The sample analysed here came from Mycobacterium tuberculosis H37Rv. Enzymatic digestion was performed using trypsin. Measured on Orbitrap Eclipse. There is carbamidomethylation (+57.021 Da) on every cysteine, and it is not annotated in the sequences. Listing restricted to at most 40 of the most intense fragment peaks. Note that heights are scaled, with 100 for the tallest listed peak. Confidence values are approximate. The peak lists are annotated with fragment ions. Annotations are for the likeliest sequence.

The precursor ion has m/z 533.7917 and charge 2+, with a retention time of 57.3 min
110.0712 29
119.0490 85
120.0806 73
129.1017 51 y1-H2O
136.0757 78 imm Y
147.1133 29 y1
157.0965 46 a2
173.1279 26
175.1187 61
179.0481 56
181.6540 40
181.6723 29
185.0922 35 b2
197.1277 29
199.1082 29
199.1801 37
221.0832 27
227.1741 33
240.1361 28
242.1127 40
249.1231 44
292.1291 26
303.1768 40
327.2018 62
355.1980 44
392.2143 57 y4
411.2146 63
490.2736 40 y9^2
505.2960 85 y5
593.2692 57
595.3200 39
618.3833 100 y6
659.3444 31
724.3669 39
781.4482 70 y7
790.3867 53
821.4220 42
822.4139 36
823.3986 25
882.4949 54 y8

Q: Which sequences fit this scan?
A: SPTYLISASK
Confidence: 0.99
Other contenders: none

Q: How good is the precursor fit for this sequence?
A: The calculated m/z equals 533.7926; accordingly, the error equals -1.7 ppm.

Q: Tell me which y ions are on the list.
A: y1, y4, y5, y6, y7, y8 and y9.

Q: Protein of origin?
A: Probable monooxygenase (Rv0565c, O53762), residues 212 to 221.

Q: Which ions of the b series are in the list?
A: b2.